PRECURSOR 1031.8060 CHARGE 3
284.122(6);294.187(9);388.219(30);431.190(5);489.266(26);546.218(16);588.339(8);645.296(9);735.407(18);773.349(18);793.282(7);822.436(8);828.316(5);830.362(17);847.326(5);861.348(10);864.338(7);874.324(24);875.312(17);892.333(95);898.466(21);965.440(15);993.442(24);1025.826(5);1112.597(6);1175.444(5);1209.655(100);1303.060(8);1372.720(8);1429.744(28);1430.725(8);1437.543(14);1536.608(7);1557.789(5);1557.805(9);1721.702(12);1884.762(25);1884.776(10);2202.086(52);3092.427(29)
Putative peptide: M(ox)DATENDVPGEFDVQGYPTLYFVTPSGK
Reliability: firm, 99%
Mods: oxidation on M1
Calculated monoisotopic mass: 3092.3961 Da
Share of listed intensity explained: 74%
Bond coverage: 14 of 27
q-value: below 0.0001
Order taken from the database: M1-D7, P9-E11, F12-D13, T19-L20, P25-K28
Peak identities: {"y11": 1209.655, "b8": 892.333, "y20": 2202.086, "y4": 388.219, "y13": 1429.744, "y5": 489.266, "b17": 1884.762, "b8-H2O": 874.324, "y8": 898.466, "y7": 735.407, "b8-NH3": 875.312, "internal-PGEFD": 546.218, "b13": 1437.543, "b16": 1721.702, "y6": 588.339, "y12": 1372.720, "b7": 793.282, "b14": 1536.608, "a8": 864.338, "internal-PGE": 284.122, "y10": 1112.597, "y14": 1557.789, "internal-PGEF": 431.190, "b11": 1175.444}

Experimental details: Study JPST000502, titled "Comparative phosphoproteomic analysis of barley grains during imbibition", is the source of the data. Conditions of this sample: organism: Hordeum vulgare; strain: Golden Promise; material: embryo; extract: phosphopeptide enrichment (HAMMOC, titania). Digested with trypsin. Spectra were acquired on TripleTOF 5600.